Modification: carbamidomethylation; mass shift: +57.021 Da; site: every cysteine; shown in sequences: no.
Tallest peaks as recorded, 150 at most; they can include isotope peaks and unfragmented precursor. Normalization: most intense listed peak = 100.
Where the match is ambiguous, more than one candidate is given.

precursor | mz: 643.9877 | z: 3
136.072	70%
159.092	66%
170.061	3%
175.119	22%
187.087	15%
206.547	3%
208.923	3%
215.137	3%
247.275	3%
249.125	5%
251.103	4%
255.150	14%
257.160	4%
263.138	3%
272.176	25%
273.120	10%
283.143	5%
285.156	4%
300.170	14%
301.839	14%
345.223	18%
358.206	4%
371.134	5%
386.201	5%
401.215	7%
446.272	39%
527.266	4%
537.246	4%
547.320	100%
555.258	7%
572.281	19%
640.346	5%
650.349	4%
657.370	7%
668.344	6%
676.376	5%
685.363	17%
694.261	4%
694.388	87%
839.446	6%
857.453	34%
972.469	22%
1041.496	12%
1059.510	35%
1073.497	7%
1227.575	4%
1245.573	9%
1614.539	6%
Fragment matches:
* 159.092 = imm(W)
* 175.119 = y1+
* 215.137 = internal IT
* 249.125 = internal FT
* 257.160 = y2-NH3+
* 272.176 = a2+
* 273.120 = internal TNG
* 285.156 = internal NGI
* 300.170 = b2+
* 345.223 = y3+
* 386.201 = internal ITNG
* 401.215 = b3+
* 446.272 = y4+
* 547.320 = y5+
* 555.258 = b5-NH3+
* 572.281 = b5+
* 657.370 = a6+
* 668.344 = b6-NH3+
* 676.376 = y6-H2O+
* 685.363 = b6+
* 694.388 = y6+
* 839.446 = y7-H2O+
* 857.453 = y7+
* 972.469 = y8+
* 1041.496 = y9-H2O+
* 1059.510 = y9+
* 1073.497 = b9+
* 1227.575 = y10-H2O+
* 1245.573 = y10+
ID: WITNGIWSDYFTTAVR (99%)
PTMs: none
Elemental formula: C91H128N22O25
Precursor mass error: -0.4 ppm
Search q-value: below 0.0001
Source protein: Cytochrome b5 heme-binding domain-containing protein (SMACR_08743, A0A8S9A0V0)
Species: Sordaria macrospora
Observed mass: 1928.941 Da
Order not shown by the fragments: W1-I2, N4-G5, A14-V15

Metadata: In terms of species, the sample is from Sordaria macrospora. Recorded for this sample: strain: R19027 (wild type); genotype: wild type; genome: PRJNA391581; material: mycelium; time: 7 days; medium: BMM liquid medium; method: trypsin digestion, pH 8. enzyme=trypsin.